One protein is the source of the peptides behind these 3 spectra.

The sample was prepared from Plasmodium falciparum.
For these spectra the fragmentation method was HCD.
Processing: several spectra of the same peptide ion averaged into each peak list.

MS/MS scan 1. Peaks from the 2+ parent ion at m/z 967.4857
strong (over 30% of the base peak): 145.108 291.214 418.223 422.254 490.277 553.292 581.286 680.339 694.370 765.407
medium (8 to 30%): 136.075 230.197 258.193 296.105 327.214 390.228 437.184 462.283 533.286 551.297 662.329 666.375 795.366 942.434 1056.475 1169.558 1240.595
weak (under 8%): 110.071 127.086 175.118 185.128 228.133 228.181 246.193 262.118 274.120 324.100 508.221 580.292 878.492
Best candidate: [+144.1021]-LC[+57.0215]YIALNFDEEMK[+144.1021]
Confidence in the match: confident, 99%
Alternative assignments: none
Ions assigned: b_3 (581.29) | y_1 (291.21) | y_2 (422.25) | a_3 (553.29) | b_2 (418.22) | intact tag (145.11) | b_4 (694.37) | y_4 (680.34) | b_5 (765.41) | y_3 (551.30) | b_1 (258.19) | y_4-H2O (662.33) | a_4 (666.38) | y_3-H2O (533.29) | y_5 (795.37) | a_1 (230.20) | y_7 (1056.48) | Imm-Y (136.08) | y_6 (942.43) | a_2 (390.23) | y_9 (1240.60) | C[+57.0215]YI internal (437.18) | y_8 (1169.56) | C[+57.0215]Y-CO internal (296.11) | C[+57.0215]Y internal (324.10) | b_6 (878.49) | NF internal (262.12) | LN internal (228.13) | C[+57.0215]YIA internal (508.22) | IA internal (185.13)

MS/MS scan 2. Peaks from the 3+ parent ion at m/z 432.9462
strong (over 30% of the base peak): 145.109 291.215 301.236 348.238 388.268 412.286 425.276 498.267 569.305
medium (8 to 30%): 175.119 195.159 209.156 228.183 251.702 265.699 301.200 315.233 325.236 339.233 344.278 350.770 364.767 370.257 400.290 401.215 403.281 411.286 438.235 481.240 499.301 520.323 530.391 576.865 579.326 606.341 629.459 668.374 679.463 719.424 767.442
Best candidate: [+144.1021]-IK[+144.1021]VVAPPER
Confidence in the match: confident, 99%
Alternative assignments: none
Ions assigned: y_5 (569.31) | y_4 (498.27) | intact tag (145.11) | b_3(2+) (315.23) | y_6 (668.37) | y_8(2+) (520.32) | b_4(2+) (364.77) | b_2(2+) (265.70) | y_3 (401.22) | y_1 (175.12) | b_2 (530.39) | y_4-NH3 (481.24) | b_3 (629.46) | b_5(2+) (400.29) | y_7 (767.44)

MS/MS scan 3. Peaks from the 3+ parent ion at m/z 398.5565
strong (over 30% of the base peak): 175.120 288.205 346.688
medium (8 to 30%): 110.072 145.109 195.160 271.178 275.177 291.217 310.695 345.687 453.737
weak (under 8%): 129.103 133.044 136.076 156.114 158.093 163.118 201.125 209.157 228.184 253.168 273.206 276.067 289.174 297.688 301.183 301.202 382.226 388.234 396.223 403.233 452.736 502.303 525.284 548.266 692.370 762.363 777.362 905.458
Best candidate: [+144.1021]-K[+144.1021]C[+57.0215]DVDIR
Confidence in the match: confident, 99%
Alternative assignments: none
Ions assigned: b_3(2+) (346.69) | y_2 (288.21) | y_1 (175.12) | b_5(2+) (453.74) | intact tag (145.11) | y_2-NH3 (271.18) | y_1-NH3 (158.09) | b_2(2+) (289.17) | b_4(2+) (396.22) | b_1(2+) (209.16) | y_4 (502.30) | C[+57.0215]D internal (276.07) | y_3 (403.23) | b_3 (692.37) | Imm-C(cam) (133.04) | y_6 (777.36)

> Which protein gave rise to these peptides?
Actin-1 (ACT1, Q8I4X0).

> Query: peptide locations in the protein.
LCYIALNFDEEMK (217-229), KCDVDIR (285-291), IKVVAPPER (328-336).

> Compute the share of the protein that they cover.
The peptides include 29 of the 376 residues of the protein (8%).